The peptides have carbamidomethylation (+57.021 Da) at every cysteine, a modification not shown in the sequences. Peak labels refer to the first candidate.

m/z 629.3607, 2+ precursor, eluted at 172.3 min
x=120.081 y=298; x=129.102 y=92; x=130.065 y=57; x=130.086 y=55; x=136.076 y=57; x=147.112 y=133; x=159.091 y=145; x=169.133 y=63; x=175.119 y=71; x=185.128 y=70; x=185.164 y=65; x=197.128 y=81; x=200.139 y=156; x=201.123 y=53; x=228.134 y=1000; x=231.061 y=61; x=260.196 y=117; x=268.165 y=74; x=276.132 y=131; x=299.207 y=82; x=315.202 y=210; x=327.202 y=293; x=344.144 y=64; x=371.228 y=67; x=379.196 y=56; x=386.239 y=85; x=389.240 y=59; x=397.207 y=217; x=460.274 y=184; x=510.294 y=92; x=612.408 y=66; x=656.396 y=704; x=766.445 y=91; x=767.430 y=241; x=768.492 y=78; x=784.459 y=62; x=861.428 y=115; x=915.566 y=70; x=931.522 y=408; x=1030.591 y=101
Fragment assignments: 147.112 = y1 +K, 260.196 = y2 +L, 389.240 = y3 +E, 460.274 = y4 +A, 656.396 = y6 +PV, 784.459 = y7 +Q, 931.522 = y8 +F, 1030.591 = y9 +V, 228.134 = b2 +[Carbamyl]-AL, 327.202 = b3 +V, 129.102 = y1-H2O, 130.086 = y1-NH3, 371.228 = y3-H2O, 766.445 = y7-H2O, 767.430 = y7-NH3, 200.139 = a2, 299.207 = a3, 169.133 = internal PV-CO, 197.128 = internal PV, 268.165 = internal PVA, 276.132 = internal FQ, 397.207 = internal PVAE, 510.294 = internal PVAEL, 120.081 = immonium F
Peptide: [Carbamyl]-ALVFQPVAELK, probability 99%
Intensity explained: 78% | Backbone bonds with an ion: 8 of 10 | From protein: ATP-dependent 6-phosphofructokinase, muscle type (PFKM, P08237) | Protein's organism: Homo sapiens

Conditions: The sample comes from Homo sapiens. Recorded for this sample: run type: fraction series; strain: HEK293; material: cells; dose: 250 µg peptide; fraction: 02. Enzymatic digestion was performed using trypsin. Fragmentation: HCD.